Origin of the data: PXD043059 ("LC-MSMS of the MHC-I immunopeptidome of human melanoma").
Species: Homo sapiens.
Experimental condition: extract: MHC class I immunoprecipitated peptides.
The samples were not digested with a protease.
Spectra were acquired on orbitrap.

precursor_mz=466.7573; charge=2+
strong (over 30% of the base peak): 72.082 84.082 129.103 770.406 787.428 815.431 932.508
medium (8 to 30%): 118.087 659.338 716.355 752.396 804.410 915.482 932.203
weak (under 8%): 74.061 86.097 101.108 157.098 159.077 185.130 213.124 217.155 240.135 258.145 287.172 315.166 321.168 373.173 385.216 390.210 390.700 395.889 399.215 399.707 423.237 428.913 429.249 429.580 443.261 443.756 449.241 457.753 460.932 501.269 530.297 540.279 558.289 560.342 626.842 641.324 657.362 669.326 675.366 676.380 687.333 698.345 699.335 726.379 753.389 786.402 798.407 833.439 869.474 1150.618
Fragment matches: 72.082 is Imm-V, 74.061 is Imm-T, 84.082 is Imm-K-NH3, 101.108 is a1+, 118.087 is y1+, 217.155 is y2+, 240.135 is b2-H2O+, 258.145 is b2+, 287.172 is int KGT, 315.166 is int GTGV, 321.168 is b6-H2O++, 373.173 is b3+, 399.215 is b8-H2O++, 399.707 is b8-NH3++, 457.753 is prec-H2O++, 501.269 is b4+, 530.297 is a5+, 540.279 is b5-H2O+, 558.289 is b5+, 560.342 is y6+, 641.324 is b6-H2O+, 657.362 is y7-H2O+, 659.338 is b6+, 675.366 is y7+, 698.345 is b7-H2O+, 699.335 is b7-NH3+, 716.355 is b7+, 786.402 is y8-H2O+, 787.428 is a8+, 798.407 is b8-NH3+, 804.410 is y8+, 815.431 is b8+, 932.508 is prec+
Proposed peptide: KEDKGTGVV
Confidence: 0.99
Mods: none | Formula: C39H69N11O15 | Calculated mass: 931.4975 Da | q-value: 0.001 | Protein's organism: Homo sapiens | Neutral mass: 931.500 Da | Order not shown by the fragments: none